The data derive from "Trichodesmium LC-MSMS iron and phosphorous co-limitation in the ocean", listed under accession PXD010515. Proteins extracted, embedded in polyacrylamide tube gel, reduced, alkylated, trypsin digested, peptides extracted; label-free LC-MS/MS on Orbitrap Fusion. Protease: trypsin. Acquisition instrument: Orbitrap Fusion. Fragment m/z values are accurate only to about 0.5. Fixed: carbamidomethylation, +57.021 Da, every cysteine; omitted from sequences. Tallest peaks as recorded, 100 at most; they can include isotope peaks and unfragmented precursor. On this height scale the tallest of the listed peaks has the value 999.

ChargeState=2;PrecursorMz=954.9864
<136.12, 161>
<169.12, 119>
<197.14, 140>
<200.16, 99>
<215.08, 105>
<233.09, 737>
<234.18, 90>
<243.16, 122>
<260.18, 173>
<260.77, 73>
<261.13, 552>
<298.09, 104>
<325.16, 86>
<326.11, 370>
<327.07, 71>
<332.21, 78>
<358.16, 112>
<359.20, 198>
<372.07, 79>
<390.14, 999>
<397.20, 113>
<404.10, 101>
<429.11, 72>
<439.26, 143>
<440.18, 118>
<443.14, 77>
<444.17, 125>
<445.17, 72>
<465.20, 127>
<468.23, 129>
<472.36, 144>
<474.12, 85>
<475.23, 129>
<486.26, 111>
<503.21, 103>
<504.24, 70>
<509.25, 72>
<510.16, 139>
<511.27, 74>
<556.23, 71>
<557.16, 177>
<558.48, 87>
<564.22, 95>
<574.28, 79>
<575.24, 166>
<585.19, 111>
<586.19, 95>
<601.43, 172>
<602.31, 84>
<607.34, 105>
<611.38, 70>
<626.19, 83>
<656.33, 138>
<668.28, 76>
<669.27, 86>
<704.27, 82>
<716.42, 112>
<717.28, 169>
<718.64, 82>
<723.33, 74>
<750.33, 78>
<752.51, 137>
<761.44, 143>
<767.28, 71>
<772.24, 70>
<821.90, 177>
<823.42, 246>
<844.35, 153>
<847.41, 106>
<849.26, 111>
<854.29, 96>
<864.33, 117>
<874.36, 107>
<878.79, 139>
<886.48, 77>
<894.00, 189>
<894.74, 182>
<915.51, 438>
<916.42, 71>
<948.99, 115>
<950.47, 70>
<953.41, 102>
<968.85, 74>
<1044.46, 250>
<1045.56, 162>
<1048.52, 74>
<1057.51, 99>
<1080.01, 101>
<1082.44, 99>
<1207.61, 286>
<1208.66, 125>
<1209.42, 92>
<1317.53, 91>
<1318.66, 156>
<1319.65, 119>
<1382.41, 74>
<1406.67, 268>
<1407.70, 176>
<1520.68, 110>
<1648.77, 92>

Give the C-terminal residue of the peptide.
Lysine, symbol K.

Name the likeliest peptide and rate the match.
- M[Oxidation]IELAQYEAQDELVLK: 99%

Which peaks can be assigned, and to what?
ion	m/z
y2	260.18
y3	359.20
y4	472.36
y5	601.43
y6	716.42
y7	844.35
y8	915.51
y9	1044.46
y10	1207.61
y11^2	668.28
y12	1406.67
y14	1648.77
b2	261.13
b3	390.14
b4	503.21
b5	574.28
y11-NH3	1318.66
b3-H2O	372.07
b5-H2O	556.23
b7-H2O	847.41
b9-NH3	1048.52
a2	233.09
a4	475.23
y2-NH3 or b2-H2O	243.16
Imm-Y	136.12
y5 isotope	602.31
y8 isotope	916.42
y9 isotope	1045.56
y10 isotope	1208.66
y11-NH3 isotope	1319.65
y12 isotope	1407.70

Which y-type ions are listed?
y2, y3, y4, y5, y6, y7, y8, y9, y10, y11, y12 and y14.

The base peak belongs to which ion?
At m/z 390.14: b3, corresponding to the first 3 residues (MIE), charge 1+.

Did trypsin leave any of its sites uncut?
No.

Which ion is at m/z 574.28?
The identity of the m/z 574.28 peak is b5: the first 5 residues (MIELA), charge 1+.